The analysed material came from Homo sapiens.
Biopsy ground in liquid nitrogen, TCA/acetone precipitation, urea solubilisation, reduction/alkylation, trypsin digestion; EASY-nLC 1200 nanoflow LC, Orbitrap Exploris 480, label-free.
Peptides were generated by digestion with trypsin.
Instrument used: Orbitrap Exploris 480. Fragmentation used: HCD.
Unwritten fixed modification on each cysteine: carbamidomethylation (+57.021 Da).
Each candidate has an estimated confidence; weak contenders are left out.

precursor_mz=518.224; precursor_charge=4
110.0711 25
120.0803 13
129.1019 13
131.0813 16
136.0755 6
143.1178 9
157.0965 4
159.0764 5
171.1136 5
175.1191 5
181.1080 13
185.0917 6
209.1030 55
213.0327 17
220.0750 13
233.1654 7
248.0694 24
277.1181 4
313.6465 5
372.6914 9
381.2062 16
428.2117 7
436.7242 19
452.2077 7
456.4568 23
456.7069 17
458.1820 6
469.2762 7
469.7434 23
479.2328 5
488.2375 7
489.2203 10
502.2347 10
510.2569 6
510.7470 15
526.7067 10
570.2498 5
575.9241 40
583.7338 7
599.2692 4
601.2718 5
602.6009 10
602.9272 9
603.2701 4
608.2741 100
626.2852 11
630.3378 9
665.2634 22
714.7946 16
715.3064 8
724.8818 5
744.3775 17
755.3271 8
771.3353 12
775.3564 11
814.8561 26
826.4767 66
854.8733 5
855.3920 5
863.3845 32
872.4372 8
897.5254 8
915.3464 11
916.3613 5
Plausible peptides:
#1 SCPPSLVYNHCEHGCPR - 0.99
PTMs: only the fixed ones; Monoisotopic mass: 2068.8666 Da; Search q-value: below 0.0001; Source protein: von Willebrand factor (VWF, P04275); Taxon: Homo sapiens; Specificity: one end was not made by the enzyme
Assigned peaks: 110.0711 imm. H | 136.0755 imm. Y | 157.0965 int. PS-CO | 175.1191 y1+ | 185.0917 int. PS | 220.0750 a2+ | 248.0694 b2+ | 313.6465 y5++ | 456.4568 y15++++ | 456.7069 y15++++ isotope | 458.1820 y7++ | 489.2203 y4+ | 526.7067 y8++ | 575.9241 y14+++ | 583.7338 y9++ | 608.2741 y15+++ | 626.2852 y5+ | 665.2634 y10++ | 714.7946 y11++ | 755.3271 y6+ | 771.3353 y12++ | 814.8561 y13++ | 854.8733 y14-NH3++ | 863.3845 y14++ | 915.3464 y7+